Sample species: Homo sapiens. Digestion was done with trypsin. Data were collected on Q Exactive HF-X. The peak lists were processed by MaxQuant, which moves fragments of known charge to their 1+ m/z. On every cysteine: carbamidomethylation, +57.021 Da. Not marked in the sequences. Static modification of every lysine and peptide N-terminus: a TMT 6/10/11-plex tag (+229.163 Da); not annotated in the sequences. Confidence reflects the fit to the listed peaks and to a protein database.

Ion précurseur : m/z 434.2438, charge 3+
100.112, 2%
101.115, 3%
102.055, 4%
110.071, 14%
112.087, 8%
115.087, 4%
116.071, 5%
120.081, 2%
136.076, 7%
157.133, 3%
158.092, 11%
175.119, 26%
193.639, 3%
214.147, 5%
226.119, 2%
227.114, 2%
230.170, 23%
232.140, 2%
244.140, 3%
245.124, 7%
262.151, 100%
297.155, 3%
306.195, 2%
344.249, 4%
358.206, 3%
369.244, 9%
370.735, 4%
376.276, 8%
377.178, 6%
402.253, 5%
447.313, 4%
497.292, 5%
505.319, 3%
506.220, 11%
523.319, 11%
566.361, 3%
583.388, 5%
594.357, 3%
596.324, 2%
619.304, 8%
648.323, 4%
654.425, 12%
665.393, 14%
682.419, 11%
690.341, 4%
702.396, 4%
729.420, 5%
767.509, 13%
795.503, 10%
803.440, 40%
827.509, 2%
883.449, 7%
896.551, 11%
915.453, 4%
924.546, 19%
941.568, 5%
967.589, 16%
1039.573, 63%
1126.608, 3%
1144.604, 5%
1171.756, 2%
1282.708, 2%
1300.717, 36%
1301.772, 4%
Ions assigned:
262.151 y2
1039.573 b8
1300.717 precursor
175.119 y1
230.170 tag ion
924.546 b7
665.393 b5-NH3
767.509 a6
654.425 a5
158.092 y1-NH3
523.319 b3-NH3
896.551 a7
506.220 y4
682.419 b5
795.503 b6
619.304 y5
112.087 imm. R-NH3
245.124 y2-NH3
377.178 y3
102.055 imm. E
915.453 y9
690.341 y6
193.639 b1(2+)
594.357 b4-NH3
297.155 internal PGAA
1126.608 b9
244.140 y2-H2O
226.119 internal PGA
306.195 b4(2+)
Assignment: RPGAALEDSR
Confidence in the match: confident
Alternatives: none
Modified residues: only the fixed ones | Bond coverage: 7 of 9 | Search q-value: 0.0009 | From protein: Rab GTPase-binding effector protein 2 (RABEP2, Q9H5N1) | Position in protein: 17-26 | Protein's organism: Homo sapiens | Precursor neutral mass: 1299.710 Da